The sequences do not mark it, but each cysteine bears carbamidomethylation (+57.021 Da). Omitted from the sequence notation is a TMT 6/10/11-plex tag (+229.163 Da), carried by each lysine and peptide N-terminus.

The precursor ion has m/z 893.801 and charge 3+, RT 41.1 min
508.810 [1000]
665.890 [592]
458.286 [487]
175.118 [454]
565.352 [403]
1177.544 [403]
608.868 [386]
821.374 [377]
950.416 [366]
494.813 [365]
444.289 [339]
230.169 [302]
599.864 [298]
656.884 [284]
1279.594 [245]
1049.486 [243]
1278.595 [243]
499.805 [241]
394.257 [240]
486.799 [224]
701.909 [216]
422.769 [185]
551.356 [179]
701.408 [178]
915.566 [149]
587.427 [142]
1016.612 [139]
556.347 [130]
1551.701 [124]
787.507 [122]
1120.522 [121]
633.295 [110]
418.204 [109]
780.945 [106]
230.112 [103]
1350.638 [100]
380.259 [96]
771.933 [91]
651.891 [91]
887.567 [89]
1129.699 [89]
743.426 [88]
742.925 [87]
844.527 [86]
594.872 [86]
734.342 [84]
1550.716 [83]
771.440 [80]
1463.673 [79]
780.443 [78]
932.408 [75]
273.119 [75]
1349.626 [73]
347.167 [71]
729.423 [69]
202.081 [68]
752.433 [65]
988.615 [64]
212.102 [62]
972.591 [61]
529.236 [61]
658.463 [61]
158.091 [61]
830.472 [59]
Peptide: KAEGATLSNATGAVESTSQAGDR [secure]
Modifications: only the fixed ones
Molecular formula: C104[13C]8H189N31[15N]2O42
Intensity explained: 85%
Protein: Protein kinase C and casein kinase substrate in neurons protein 1 (Pacsin1, Q61644)
Location: 319-341
Organism: Mus musculus
Observed mass: 2678.381 Da
Peaks accounted for:
508.810 [1000] b6²⁺
665.890 [592] b9²⁺
458.286 [487] b5²⁺
175.118 [454] y1
565.352 [403] b7²⁺
1177.544 [403] y12
608.868 [386] b8²⁺
821.374 [377] y8
950.416 [366] y9
494.813 [365] unassigned
444.289 [339] unassigned
230.169 [302] intact tag
599.864 [298] b8-H2O²⁺
656.884 [284] b9-H2O²⁺
1279.594 [245] y13 iso1
1049.486 [243] y10
1278.595 [243] y13
499.805 [241] b6-H2O²⁺
394.257 [240] b3²⁺
486.799 [224] unassigned
701.909 [216] b10²⁺ iso1
422.769 [185] b4²⁺
551.356 [179] unassigned
701.408 [178] b10²⁺
915.566 [149] b5
587.427 [142] b1
1016.612 [139] b6
556.347 [130] b7-H2O²⁺
1551.701 [124] unassigned
787.507 [122] b3
1120.522 [121] y11
633.295 [110] y6
418.204 [109] y4
780.945 [106] b12²⁺ iso1
230.112 [103] internal GAT
1350.638 [100] y14 iso1
380.259 [96] unassigned
771.933 [91] b12-NH3²⁺
651.891 [91] unassigned
887.567 [89] a5
1129.699 [89] b7
743.426 [88] b11-NH3²⁺
742.925 [87] b11-H2O²⁺
844.527 [86] b4
594.872 [86] unassigned
734.342 [84] y7
1550.716 [83] y16
771.440 [80] b12-H2O²⁺
1463.673 [79] y15
780.443 [78] b12²⁺
932.408 [75] y9-H2O
273.119 [75] y2-NH3
1349.626 [73] y14
347.167 [71] y3
729.423 [69] unassigned
202.081 [68] internal SN
752.433 [65] unassigned
988.615 [64] a6
212.102 [62] internal GAT-H2O
972.591 [61] unassigned
529.236 [61] y5-NH3
658.463 [61] b2
158.091 [61] y1-NH3
830.472 [59] unassigned

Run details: Organisms in this study: Homo sapiens and Mus musculus. Proteolysis was carried out with trypsin. MS2 fragmentation method: HCD.